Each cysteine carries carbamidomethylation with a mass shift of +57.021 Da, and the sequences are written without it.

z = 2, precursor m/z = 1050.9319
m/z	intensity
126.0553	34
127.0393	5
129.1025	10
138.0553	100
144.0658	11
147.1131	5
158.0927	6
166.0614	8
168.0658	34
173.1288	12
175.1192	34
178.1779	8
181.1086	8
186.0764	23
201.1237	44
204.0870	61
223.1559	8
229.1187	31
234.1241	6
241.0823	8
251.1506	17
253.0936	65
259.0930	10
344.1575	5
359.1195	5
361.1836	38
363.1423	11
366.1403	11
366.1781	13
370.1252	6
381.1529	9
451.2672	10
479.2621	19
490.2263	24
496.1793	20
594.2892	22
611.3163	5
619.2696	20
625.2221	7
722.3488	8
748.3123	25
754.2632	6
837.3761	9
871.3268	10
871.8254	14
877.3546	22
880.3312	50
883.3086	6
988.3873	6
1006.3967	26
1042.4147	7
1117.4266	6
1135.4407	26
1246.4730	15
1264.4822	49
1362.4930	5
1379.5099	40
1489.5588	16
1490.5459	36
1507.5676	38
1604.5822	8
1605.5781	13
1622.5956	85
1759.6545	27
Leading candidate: DLIHDQDEEEEEEEGQ(deam)R (confidence 0.95)
Modifications: deamidation on Q16
Elemental formula: C83H125N23O41
Monoisotopic mass: 2099.8403 Da
From protein: NSFL1 cofactor p47 (Nsfl1c, Q9CZ44)
Precursor neutral mass: 2099.849 Da
Residues the ladder does not order: D1-L2, G15-Q16
Labelled peaks:
  175.1192 y1
  361.1836 y3
  490.2263 y4
  619.2696 y5
  748.3123 y6
  877.3546 y7
  1006.3967 y8
  1135.4407 y9
  1264.4822 y10
  1379.5099 y11
  1507.5676 y12
  1622.5956 y13
  1759.6545 y14
  880.3312 y14^2+
  229.1187 b2
  479.2621 b4
  594.2892 b5
  722.3488 b6
  837.3761 b7
  158.0927 y1-17
  344.1575 y3-17
  988.3873 y8-18
  1117.4266 y9-18
  1246.4730 y10-18
  1362.4930 y11-17
  1489.5588 y12-18
  1490.5459 y12-17
  1604.5822 y13-18
  1605.5781 y13-17
  871.3268 y14-18^2+
  871.8254 y14-17^2+
  201.1237 a2
  451.2672 a4
  1042.4147 parent-17^2+
  223.1559 int(IH-28)
  241.0823 int(EE-18)
  251.1506 int(IH)
  253.0936 int(HD)
  259.0930 int(EE)
  359.1195 int(DQD)
  366.1781 int(IHD)
  381.1529 int(HDQ)
  496.1793 int(HDQD)

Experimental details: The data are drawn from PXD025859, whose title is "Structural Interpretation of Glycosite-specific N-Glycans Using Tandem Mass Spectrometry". Recorded for this sample: organism: Mus musculus; material: brain; treatment: sialidase. The digest was prepared with trypsin. The fragmentation method was HCD, and the measurements were made on Orbitrap Fusion Lumos.